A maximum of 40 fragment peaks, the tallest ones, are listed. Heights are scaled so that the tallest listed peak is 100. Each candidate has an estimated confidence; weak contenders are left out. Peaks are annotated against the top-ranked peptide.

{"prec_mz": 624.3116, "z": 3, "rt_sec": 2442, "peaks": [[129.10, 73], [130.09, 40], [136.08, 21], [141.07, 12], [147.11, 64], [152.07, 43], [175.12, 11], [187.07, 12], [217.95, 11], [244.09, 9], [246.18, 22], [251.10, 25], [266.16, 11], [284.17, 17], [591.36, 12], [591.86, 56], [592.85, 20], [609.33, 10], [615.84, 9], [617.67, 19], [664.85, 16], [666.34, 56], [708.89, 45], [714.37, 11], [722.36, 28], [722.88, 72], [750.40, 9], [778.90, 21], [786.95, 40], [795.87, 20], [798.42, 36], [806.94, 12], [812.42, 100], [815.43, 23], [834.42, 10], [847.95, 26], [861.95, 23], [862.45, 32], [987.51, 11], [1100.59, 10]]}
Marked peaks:
y1-H2O	129.10
y1	147.11
y1-NH3	130.09
y11^2+	722.36
y12^2+	778.90
imm(Y)	136.08
y2	284.17
y10^2+	664.85
b2	187.07
y2-H2O	266.16
y13-NH3^2+	834.42
Leading candidate: ADQLDYENFRHVVHK, probability 0.90
Modifications: none; Intensity explained: 28%; Bond coverage: 6 of 14

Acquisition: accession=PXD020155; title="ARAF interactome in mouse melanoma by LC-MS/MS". Origin (species): Mus musculus. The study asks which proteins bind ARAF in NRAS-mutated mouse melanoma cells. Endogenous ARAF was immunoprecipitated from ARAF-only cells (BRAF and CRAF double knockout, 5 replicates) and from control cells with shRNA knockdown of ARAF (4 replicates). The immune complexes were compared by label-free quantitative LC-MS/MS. The sample: strain: NRAS-mutated mouse melanoma cells; material: cultured melanoma cells; medium: HAM F-12 with 10% fetal bovine serum; extract: anti-ARAF immunoprecipitation, on-bead tryptic digest. The peptides come from proteins digested with trypsin. Instrument used: Q Exactive HF-X. Fragmentation used: HCD.